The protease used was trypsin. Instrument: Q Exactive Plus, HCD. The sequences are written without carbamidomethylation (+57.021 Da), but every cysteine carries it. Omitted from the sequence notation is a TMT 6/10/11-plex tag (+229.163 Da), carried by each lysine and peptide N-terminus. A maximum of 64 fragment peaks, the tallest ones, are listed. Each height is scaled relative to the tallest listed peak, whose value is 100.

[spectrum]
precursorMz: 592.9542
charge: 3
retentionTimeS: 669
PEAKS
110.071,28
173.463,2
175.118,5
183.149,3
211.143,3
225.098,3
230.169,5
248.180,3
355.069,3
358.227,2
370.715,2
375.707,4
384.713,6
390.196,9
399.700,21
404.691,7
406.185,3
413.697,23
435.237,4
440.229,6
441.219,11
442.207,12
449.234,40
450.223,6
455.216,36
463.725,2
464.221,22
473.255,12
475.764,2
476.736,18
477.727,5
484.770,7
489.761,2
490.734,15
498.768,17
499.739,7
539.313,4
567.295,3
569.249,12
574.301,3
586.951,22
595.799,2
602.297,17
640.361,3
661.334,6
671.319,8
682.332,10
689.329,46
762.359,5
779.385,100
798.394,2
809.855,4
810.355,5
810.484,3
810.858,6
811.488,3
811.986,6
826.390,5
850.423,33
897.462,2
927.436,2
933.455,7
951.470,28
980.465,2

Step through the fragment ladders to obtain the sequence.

The uncharged mass of the precursor at m/z 592.9542 (3+) is 1775.841 Da.

y series read C-terminus first; origin at water plus a proton (19.018):
y1 175.118: +156.100 = R
y3 406.185: +231.067 = a gap, perhaps A + C(+57.02)
y4 569.249: +163.064 = Y
y5 682.332: +113.083 = L/I
y6 779.385: +97.053 = P
y7 850.423: +71.038 = A
y8 951.470: +101.047 = T
Remainder from the last y ion to MH+: 825.38 = a gap, not read here

Reading from the N-terminal end, the b series starts at a proton (1.007):
b1 358.227: +357.220 = Q with the terminal +229.16
b2 473.255: +115.028 = D
b3 602.297: +129.042 = E
b4 689.329: +87.032 = S
b5 826.390: +137.061 = H
b6 927.436: +101.046 = T

Combined: QDESHTAPLY[gap 231.067]R. These steps give only the mass of each gap. Leu and Ile weigh the same, so both are written L.

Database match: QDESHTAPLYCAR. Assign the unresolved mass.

The gap of 231.067 is C[+57.0215]A, calculated 231.068.
Calculated mass 1775.846 Da; observed 1775.841 Da.

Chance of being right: 0.99
Interpreted peaks:
110.071,H immonium
175.118,y1
183.149,internal PL-CO
211.143,internal PL
225.098,internal SH
230.169,intact tag
358.227,b1
390.196,y6++
404.691,b5-H2O++
406.185,y3
413.697,b5++
455.216,b6-H2O++
464.221,b6++
473.255,b2
490.734,b7-H2O++
499.739,b7++
569.249,y4
574.301,a3
586.951,p-H2O+++
595.799,b9-H2O++
602.297,b3
661.334,a4
671.319,b4-H2O
682.332,y5
689.329,b4
762.359,y6-NH3
779.385,y6
798.394,a5
826.390,b5
850.423,y7
927.436,b6
933.455,y8-H2O
951.470,y8
980.465,b7-H2O